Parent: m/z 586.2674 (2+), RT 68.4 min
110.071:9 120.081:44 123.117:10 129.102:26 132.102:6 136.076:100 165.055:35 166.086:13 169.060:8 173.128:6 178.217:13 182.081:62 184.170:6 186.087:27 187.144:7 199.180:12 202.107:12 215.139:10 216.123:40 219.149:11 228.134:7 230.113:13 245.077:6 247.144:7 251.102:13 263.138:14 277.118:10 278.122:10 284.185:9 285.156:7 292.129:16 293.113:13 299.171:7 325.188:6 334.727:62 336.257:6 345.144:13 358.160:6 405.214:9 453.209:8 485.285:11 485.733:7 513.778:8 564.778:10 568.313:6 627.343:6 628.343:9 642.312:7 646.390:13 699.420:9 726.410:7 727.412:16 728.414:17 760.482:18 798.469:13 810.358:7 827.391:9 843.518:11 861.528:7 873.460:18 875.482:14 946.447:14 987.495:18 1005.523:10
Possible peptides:
1. GQIGNLEDYY (90%)
Molecular formula: C52H74N12O19 | Monoisotopic mass: 1170.5193 Da | Mass error: +0.8 ppm | Share of listed intensity explained: 26% | Source protein: Proprotein convertase subtilisin/kexin type 6 (PCSK6, P29122) | Observed mass: 1170.520 Da
What each peak is: [(182.081, "y1"), (345.144, "y2"), (186.087, "b2"), (299.171, "b3"), (827.391, "b8"), (169.060, "b2-NH3"), (453.209, "b5-NH3"), (810.358, "b8-NH3"), (285.156, "int IGN"), (358.160, "int LED"), (136.076, "Imm-Y")]

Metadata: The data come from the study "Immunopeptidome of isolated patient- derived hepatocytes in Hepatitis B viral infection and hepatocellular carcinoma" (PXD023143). organism=Homo sapiens. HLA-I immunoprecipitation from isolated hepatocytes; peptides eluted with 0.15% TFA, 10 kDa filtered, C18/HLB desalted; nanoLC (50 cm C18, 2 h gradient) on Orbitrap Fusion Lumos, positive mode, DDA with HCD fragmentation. Recorded for this sample: extract: HLA-I bound peptides (immunoprecipitation). Prep note: protease digestion skipped. Note that the data were acquired on Orbitrap Fusion Lumos with HCD fragmentation.